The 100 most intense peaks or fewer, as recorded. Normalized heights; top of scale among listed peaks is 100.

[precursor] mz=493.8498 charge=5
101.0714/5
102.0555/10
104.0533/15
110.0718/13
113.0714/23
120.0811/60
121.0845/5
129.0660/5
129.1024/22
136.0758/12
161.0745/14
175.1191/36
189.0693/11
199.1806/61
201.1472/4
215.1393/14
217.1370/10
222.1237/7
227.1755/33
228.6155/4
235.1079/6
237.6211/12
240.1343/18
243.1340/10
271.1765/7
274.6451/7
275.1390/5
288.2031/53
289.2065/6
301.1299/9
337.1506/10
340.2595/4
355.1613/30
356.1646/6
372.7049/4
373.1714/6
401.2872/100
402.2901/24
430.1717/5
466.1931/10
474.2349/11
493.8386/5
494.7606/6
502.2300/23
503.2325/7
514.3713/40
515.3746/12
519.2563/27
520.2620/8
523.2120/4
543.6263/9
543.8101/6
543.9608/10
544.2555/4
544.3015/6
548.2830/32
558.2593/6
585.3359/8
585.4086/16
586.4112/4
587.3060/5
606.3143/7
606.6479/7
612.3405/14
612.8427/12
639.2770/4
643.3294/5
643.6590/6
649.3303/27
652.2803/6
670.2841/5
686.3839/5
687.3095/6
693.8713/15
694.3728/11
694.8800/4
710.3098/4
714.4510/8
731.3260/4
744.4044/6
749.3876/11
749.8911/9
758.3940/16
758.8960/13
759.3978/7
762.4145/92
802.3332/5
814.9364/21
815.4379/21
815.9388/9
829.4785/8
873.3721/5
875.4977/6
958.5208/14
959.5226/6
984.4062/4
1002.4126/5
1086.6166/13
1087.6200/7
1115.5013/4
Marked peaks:
101.07  Imm-Q
102.06  a1
104.05  Imm-M
110.07  Imm-H
120.08  Imm-F
121.08  Imm-F M+1
136.08  Imm-Y
161.07  internal GM-CO
175.12  y1
189.07  internal GM
199.18  internal LL-CO
201.15  y3^2+
215.14  internal LE-CO
227.18  internal LL
240.13  b2-H2O
243.13  internal LE
271.18  y2-NH3
288.20  y2
289.21  y2 M+1
301.13  internal YH
340.26  internal LLI
355.16  b3-H2O
356.16  b3-H2O M+1
373.17  b3
401.29  y3
402.29  y3 M+1
430.17  internal EYH
502.23  b4-H2O
503.23  b4-H2O M+1
514.37  y4
515.37  y4 M+1
519.26  internal KDFQ
520.26  internal KDFQ M+1
543.63  y13^3+
543.81  y9^2+
543.96  y13^3+ M+1
585.41  y5
586.41  y5 M+1
587.31  y14^3+
606.31  y15^3+
606.65  y15^3+ M+1
612.34  y10^2+
612.84  y10^2+ M+1
687.31  b6-H2O
693.87  y11^2+
694.37  y11^2+ M+1
694.88  y11^2+ M+2
714.45  y6
749.39  y12-H2O^2+
749.89  y12-H2O^2+ M+1
758.39  y12^2+
758.90  y12^2+ M+1
759.40  y12^2+ M+2
814.94  y13^2+
815.44  y13^2+ M+1
815.94  y13^2+ M+2
829.48  y7
958.52  y8
959.52  y8 M+1
1086.62  y9
1087.62  y9 M+1
Candidate: EKDFQGMLEYHKEDEALLIR via the M+1 peak (confidence 90%)
Modified residues: none; Molecular formula: C109H170N28O35S; Calculated monoisotopic mass: 2463.2104 Da; Matched intensity: 71%; Bond coverage: 16 of 19; From protein: Unconventional myosin-Vb (MYO5B, Q9ULV0); Protein positions: 1463-1482; Protein's organism: Homo sapiens

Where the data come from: The biological source of the sample is Homo sapiens. Conditions of this sample: material: bladder tissue; method: LC-MS/MS, Q Exactive HF. Protease: trypsin. Fragmentation used: HCD.